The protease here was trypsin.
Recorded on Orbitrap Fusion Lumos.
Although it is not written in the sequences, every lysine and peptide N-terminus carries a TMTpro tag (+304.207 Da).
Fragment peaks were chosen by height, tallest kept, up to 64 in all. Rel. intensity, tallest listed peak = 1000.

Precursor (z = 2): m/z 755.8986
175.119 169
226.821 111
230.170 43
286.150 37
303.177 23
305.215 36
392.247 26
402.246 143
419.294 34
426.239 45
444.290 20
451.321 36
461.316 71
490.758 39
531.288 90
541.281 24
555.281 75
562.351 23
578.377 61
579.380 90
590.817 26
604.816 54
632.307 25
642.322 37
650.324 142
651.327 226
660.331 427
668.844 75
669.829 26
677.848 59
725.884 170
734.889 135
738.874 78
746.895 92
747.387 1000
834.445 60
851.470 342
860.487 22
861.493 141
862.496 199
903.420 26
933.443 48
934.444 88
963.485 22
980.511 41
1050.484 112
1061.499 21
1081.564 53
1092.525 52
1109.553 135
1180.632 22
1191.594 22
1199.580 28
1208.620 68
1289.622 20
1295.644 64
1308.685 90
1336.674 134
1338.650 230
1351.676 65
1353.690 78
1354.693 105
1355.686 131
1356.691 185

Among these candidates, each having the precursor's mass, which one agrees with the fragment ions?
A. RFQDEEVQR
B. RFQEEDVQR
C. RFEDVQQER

Answer: A
Matched b and y ions per candidate: 18 for A, 12 for B and 6 for C.

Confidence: confident
Identified fragments: 747.387 p-NH3++, 660.331 y5, 851.470 b4, 175.119 y1, 402.246 y3, 1109.553 b6, 1336.674 b8, 1050.484 y8, 746.895 p-H2O++, 531.288 y4, 1308.685 a8, 555.281 b6++, 668.844 b8++, 461.316 b1, 1208.620 b7, 834.445 b4-NH3, 604.816 b7++, 1081.564 a6, 1092.525 b6-NH3, 426.239 b4++, 980.511 b5, 490.758 b5++, 286.150 y2-NH3, 642.322 y5-H2O, 305.215 intact tag, 903.420 y7, 303.177 y2, 963.485 b5-NH3, 1180.632 a7, 1191.594 b7-NH3